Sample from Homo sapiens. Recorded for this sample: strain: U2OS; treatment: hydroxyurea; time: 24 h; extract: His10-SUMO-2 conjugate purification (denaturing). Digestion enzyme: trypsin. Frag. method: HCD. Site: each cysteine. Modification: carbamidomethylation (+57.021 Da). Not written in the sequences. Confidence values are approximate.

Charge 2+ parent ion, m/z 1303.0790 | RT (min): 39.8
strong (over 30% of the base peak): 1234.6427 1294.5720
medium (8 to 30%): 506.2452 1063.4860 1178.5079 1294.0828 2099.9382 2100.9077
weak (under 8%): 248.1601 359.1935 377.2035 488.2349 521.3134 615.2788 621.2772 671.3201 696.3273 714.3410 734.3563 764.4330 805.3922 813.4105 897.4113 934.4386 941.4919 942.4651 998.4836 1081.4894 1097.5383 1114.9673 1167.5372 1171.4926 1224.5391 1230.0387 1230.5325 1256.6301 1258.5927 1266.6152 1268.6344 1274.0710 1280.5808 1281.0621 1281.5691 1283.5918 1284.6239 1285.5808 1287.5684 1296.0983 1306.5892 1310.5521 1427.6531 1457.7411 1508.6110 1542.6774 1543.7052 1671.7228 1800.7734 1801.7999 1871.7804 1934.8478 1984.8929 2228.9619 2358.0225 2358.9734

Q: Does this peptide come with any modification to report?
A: Nope.

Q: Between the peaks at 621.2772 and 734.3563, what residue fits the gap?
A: The separation is 113.0791, consistent with leucine or isoleucine (L/I) at residue mass 113.0841.

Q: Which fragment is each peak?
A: 248.1601 is y2 +TK; 377.2035 is y3 +E; 506.2452 is y4 +E; 621.2772 is y5 +D; 734.3563 is y6 +L; 805.3922 is y7 +A; 934.4386 is y8 +E; 1063.4860 is y9 +E; 1178.5079 is y10 +D; 1508.6110 is y13 +TND; 1934.8478 is y17; 1081.4894 is y19++ +AR; 671.3201 is b7; 897.4113 is b9 +PE; 998.4836 is b10 +T; 1097.5383 is b11 +V; 1427.6531 is b14 +TND; 714.3410 is b14++; 1542.6774 is b15 +D; 1671.7228 is b16 +E; 1800.7734 is b17 +E; 1871.7804 is b18 +A; 1984.8929 is b19 +L; 2099.9382 is b20 +D; 2228.9619 is b21 +E; 1114.9673 is b21++; 2358.0225 is b22 +E; 1230.0387 is b23++ +T; 359.1935 is y3-H2O; 488.2349 is y4-H2O; 1294.0828 is p-H2O++; 1294.5720 is p-NH3++; 1230.5325 is b23++ iso1

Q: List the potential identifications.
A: ASNGNARPETVTNDDEEALDEETK (high)

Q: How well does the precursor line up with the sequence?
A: Using the theoretical m/z of 1303.0784, one obtains an error of +0.4 ppm.

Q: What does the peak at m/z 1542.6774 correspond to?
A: The peak at m/z 1542.6774 belongs to b15, i.e. the first 15 residues (ASNGNARPETVTNDD), charge 1+.

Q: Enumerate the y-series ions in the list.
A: y2, y3, y4, y5, y6, y7, y8, y9, y10, y13, y17 and y19.

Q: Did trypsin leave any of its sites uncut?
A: None.